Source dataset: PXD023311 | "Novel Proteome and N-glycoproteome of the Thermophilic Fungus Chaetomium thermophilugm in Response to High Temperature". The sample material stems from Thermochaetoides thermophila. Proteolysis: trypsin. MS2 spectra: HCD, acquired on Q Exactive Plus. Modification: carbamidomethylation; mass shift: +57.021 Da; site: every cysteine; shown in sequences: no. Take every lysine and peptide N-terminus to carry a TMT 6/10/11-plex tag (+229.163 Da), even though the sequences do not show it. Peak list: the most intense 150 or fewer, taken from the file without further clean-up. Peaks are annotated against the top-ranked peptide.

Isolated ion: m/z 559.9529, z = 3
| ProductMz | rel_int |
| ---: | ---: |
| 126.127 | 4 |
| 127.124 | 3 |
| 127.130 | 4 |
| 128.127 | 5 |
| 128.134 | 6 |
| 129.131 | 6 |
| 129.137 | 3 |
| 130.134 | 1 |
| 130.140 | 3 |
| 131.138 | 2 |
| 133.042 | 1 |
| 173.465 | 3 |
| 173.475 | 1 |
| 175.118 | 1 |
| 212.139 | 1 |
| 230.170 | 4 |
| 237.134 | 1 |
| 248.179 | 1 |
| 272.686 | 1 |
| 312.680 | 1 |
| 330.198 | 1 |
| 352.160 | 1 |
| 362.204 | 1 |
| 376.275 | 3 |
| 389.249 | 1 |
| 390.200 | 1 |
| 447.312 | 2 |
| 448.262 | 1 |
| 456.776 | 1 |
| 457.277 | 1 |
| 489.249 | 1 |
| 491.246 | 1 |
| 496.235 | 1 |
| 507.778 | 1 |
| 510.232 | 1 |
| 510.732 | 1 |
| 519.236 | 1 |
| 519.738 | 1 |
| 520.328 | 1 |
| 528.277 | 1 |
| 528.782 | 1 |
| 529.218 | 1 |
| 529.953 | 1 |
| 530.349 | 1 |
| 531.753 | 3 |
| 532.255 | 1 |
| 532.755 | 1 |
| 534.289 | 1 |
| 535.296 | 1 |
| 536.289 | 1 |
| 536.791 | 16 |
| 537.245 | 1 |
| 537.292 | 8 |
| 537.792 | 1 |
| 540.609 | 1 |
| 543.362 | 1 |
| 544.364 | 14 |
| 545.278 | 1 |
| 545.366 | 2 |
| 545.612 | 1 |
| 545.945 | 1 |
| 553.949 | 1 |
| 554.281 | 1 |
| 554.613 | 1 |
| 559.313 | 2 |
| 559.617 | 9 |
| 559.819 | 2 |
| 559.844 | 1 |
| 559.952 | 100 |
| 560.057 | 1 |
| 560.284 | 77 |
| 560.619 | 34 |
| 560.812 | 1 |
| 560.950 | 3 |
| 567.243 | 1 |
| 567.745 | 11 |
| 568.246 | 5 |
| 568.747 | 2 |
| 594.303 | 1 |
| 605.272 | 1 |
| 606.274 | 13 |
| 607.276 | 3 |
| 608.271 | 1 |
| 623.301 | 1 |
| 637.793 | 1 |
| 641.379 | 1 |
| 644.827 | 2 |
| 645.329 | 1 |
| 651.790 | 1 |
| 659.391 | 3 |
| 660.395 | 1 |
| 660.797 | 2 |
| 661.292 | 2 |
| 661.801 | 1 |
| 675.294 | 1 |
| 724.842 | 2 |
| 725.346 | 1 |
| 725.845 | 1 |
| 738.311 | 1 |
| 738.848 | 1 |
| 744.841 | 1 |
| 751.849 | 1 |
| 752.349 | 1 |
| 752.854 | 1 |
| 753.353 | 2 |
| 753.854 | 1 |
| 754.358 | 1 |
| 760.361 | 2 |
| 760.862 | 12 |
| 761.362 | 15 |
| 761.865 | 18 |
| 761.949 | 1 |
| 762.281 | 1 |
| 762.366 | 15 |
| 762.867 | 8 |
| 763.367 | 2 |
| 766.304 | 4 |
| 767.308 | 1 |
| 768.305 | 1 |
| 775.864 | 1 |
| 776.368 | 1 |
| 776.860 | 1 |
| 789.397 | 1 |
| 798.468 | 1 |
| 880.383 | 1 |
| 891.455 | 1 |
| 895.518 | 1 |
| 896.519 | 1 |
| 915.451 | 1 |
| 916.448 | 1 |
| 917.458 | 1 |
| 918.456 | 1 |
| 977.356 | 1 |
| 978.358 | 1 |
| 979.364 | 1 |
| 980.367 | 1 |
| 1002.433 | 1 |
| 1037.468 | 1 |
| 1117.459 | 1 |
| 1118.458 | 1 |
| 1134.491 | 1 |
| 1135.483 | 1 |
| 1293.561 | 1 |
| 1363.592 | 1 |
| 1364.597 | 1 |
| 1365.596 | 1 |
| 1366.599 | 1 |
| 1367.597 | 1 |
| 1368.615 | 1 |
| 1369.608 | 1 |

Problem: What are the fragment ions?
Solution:
m/z 376.275: y1 +K
m/z 447.312: y2 +A
m/z 544.364: y3 +P
m/z 272.686: y3²⁺
m/z 659.391: y4 +D
m/z 330.198: y4²⁺
m/z 456.776: y6²⁺ +PR
m/z 536.791: y7²⁺ +C
m/z 594.303: y8²⁺ +D
m/z 644.827: y9²⁺ +T
m/z 390.200: b1 +C
m/z 491.246: b2 +T
m/z 606.274: b3 +D
m/z 766.304: b4 +C
m/z 510.232: b6²⁺ +PR
m/z 1134.491: b7 +D
m/z 567.745: b7²⁺
m/z 651.790: b9²⁺ +PA
m/z 641.379: y4-H2O
m/z 798.468: y5-NH3
m/z 895.518: y6-NH3
m/z 448.262: y6-NH3²⁺
m/z 528.277: y7-NH3²⁺
m/z 1002.433: b6-NH3
m/z 1117.459: b7-NH3
m/z 362.204: a1
m/z 738.311: a4
m/z 553.949: precursor-H2O³⁺
m/z 554.281: precursor-NH3³⁺
m/z 559.952: precursor³⁺
m/z 529.218: internal DCPR
m/z 133.042: imm C(cam)
m/z 230.170: whole tag
m/z 126.127: reporter
m/z 127.124: reporter
m/z 127.130: reporter
m/z 128.127: reporter
m/z 128.134: reporter
m/z 129.131: reporter
m/z 129.137: reporter
m/z 130.134: reporter
m/z 130.140: reporter
m/z 131.138: reporter
m/z 457.277: y6²⁺ isotope
m/z 510.732: b6²⁺ isotope
m/z 528.782: y7-NH3²⁺ isotope
m/z 537.292: y7²⁺ isotope
m/z 537.792: y7²⁺ 2nd isotope
m/z 545.366: y3 isotope
m/z 554.613: precursor-NH3³⁺ isotope
m/z 560.284: precursor³⁺ isotope
m/z 560.619: precursor³⁺ 2nd isotope
m/z 560.950: precursor³⁺ 3rd isotope
m/z 568.246: b7²⁺ isotope
m/z 568.747: b7²⁺ 2nd isotope
m/z 607.276: b3 isotope
m/z 645.329: y9²⁺ isotope
m/z 660.395: y4 isotope
m/z 767.308: b4 isotope
m/z 768.305: b4 2nd isotope
m/z 896.519: y6-NH3 isotope
m/z 1118.458: b7-NH3 isotope

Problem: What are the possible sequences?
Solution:
1. CTDCPRDPAK: 99%

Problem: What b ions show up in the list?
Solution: b1, b2, b3, b4, b6, b7 and b9.

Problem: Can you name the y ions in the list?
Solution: y1, y2, y3, y4, y6, y7, y8 and y9.

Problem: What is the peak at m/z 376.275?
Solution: That peak, m/z 376.275, is y1: the last residue (K), charge 1+.